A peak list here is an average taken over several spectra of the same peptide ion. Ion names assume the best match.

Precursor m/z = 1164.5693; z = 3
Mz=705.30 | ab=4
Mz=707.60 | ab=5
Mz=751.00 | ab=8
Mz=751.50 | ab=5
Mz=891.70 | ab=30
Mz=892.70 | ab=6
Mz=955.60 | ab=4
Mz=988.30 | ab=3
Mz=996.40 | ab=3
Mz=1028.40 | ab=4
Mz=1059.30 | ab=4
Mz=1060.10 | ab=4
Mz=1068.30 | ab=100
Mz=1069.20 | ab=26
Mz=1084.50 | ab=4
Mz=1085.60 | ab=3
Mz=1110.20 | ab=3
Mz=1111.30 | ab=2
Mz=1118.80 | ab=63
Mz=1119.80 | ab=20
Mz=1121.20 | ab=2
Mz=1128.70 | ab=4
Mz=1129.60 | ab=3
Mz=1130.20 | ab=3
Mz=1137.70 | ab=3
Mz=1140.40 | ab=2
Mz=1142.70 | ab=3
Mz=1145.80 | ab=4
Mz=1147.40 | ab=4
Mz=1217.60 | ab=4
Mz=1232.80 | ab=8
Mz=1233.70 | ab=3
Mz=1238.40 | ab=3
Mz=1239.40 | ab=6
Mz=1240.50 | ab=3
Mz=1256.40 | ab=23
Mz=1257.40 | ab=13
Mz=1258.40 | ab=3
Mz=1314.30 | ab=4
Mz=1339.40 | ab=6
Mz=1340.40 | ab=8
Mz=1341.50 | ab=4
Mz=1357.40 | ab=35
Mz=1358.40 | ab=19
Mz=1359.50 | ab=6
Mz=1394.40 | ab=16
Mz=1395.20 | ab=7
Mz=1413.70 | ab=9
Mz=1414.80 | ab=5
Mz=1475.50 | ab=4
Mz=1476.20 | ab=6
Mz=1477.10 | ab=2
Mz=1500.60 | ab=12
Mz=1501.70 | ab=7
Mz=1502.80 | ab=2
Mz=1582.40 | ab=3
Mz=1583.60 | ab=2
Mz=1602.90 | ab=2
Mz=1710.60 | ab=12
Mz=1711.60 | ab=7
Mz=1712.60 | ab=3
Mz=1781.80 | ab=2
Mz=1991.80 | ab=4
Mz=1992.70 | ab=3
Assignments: 988.30 y8; 1217.60 y10; 1413.70 y12; 1500.60 y13; 1781.80 y16; 891.70 y16^2; 955.60 y17^2; 1068.30 y19^2; 1118.80 y20^2; 1232.80 y22^2; 1314.30 y23^2; 1394.40 y24^2; 705.30 b6; 1028.40 b8; 1256.40 b10; 1357.40 b11; 1710.60 b14; 1991.80 b17; 996.40 b17^2; 1140.40 b9-NH3; 1238.40 b10-H2O; 1239.40 b10-NH3; 1339.40 b11-H2O; 1340.40 b11-NH3; 1240.50 b10-NH3 13C; 1257.40 b10 13C; 1341.50 b11-NH3 13C; 1358.40 b11 13C; 1414.80 y12 13C; 1501.70 y13 13C; 1711.60 b14 13C; 1992.70 b17 13C
Proposed peptide: GENQLYC[Carbamidomethyl]YEVTPQQPALSPVTQC[Carbamidomethyl]ILENALR, very likely, 90%
Modifications: carbamidomethylation on C7 and carbamidomethylation on C23; Molecular formula: C151H239N41O50S2; Calculated monoisotopic mass: 3490.6861 Da; Matched intensity: 73%; Bonds covered: 11 of 29; Organism: Rattus norvegicus; Order not fixed by the main ion series: G1-Y6, E9-V10, P12-Q13, P15-L17, P19-V20, T21-Q22, C23-R30

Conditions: The sample comes from Rattus norvegicus. Precursor fragmentation: CID. Fragment m/z values are accurate only to about 0.5.